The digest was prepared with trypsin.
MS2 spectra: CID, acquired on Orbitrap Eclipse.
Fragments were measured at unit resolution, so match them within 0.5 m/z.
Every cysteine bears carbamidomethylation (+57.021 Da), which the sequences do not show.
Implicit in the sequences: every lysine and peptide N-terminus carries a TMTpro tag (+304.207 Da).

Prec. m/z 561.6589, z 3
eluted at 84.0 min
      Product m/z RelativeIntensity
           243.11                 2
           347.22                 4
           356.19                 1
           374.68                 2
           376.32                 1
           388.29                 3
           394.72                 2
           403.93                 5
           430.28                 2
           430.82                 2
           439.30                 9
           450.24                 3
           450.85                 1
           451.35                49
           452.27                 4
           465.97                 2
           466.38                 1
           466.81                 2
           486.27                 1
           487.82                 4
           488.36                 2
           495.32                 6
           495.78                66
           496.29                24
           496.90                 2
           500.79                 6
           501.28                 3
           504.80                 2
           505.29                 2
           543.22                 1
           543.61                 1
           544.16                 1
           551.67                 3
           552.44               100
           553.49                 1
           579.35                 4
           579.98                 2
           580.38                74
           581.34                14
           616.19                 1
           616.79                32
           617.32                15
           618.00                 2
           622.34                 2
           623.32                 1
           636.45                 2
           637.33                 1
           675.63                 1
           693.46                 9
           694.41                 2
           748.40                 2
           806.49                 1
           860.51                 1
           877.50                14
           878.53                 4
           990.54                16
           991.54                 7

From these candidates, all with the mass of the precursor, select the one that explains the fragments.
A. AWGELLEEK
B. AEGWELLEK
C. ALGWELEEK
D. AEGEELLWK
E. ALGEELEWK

B, AEGWELLEK.

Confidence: confident
Ion assignments:
* 347.22 = y3^2+
* 403.93 = y4^2+
* 439.30 = b5^2+
* 451.35 = y1
* 452.27 = y1 13C
* 495.78 = b6^2+
* 552.44 = b7^2+
* 580.38 = y2
* 581.34 = y2 13C
* 616.79 = b8^2+
* 693.46 = y3
* 694.41 = y3 13C
* 748.40 = b4
* 877.50 = b5
* 878.53 = b5 13C
* 990.54 = b6
* 991.54 = b6 13C